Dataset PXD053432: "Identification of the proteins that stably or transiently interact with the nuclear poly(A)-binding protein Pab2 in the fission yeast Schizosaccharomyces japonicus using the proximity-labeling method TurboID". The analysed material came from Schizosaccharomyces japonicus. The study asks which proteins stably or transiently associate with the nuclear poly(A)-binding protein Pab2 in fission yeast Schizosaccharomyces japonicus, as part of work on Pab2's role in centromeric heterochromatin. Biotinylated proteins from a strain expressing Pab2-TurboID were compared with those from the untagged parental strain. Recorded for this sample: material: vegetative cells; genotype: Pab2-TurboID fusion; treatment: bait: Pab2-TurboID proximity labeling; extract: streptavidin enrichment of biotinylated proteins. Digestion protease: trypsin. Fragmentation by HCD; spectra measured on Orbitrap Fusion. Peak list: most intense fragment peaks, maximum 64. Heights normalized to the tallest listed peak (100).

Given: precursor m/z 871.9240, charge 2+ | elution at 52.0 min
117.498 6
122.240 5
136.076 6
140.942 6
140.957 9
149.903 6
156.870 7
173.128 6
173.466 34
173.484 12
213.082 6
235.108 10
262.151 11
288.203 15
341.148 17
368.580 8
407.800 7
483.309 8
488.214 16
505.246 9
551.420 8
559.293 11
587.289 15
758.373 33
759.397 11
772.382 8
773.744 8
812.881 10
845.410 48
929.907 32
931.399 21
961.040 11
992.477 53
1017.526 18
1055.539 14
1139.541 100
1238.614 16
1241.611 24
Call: YAVGNVFFSPEEDIR
Confidence: 99%
Modifications: none
Precursor mass error: +1.3 ppm
Share of listed intensity explained: 50%
Bond coverage: 7 of 14
Measured neutral mass: 1741.833 Da
Residues whose order the peaks leave open: Y1-A2, V3-N5, P10-D13, I14-R15
Peaks accounted for: 288.203 [y2], 758.373 [y6], 845.410 [y7], 992.477 [y8], 1139.541 [y9], 1238.614 [y10], 235.108 [b2], 505.246 [b5], 488.214 [b5-NH3], 587.289 [b6-NH3], 136.076 [imm Y]